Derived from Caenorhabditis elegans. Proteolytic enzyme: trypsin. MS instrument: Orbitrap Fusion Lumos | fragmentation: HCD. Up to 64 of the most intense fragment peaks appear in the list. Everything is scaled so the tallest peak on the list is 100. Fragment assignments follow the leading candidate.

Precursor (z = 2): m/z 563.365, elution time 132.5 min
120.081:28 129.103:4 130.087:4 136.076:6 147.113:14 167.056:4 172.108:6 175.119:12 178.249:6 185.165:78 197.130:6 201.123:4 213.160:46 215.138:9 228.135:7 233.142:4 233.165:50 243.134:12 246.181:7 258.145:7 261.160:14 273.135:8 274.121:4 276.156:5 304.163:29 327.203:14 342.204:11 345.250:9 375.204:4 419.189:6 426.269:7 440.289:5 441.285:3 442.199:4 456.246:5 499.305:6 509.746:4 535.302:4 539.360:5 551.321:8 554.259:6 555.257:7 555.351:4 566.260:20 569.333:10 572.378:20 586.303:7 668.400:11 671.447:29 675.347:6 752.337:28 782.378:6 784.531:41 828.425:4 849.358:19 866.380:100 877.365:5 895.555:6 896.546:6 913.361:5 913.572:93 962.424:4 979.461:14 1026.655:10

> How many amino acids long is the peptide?
10 residues in total.

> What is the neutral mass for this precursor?
It is 1124.715 Da, since (m/z − 1.00728) × 2 gives that value.

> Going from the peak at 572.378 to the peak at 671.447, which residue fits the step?
The residue mass of valine (V) is 99.068, which matches the gap of 99.069.

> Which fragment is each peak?
y1 +K (147.113), y2 +V (246.181), y3 +V (345.250), y5 +NI (572.378), y6 +V (671.447), y7 +L (784.531), y8 +E (913.572), y9 +L (1026.655), b2 +VL (213.160), b3 +E (342.204), b6 +LVN (668.400), y1-18 (129.103), y1-17 (130.087), y5-17 (555.351), y8-18 (895.555), y8-17 (896.546), a2 (185.165), internal LE-28 (215.138), internal NI (228.135), internal LE (243.134), internal LVN (327.203), internal VNIV (426.269), internal LVNI (440.289), internal ELVN (456.246)

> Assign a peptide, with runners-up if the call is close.
VLELVNIVVK, 99%
Probable co-eluting peptide: FLNWFDER/2 at m/z 563.77, with y1 (175.119), b2 (261.160), y2 (304.163), b3 (375.204), y3 (419.189), y4 (566.260), y5 (752.337), y6 (866.380), y7 (979.461)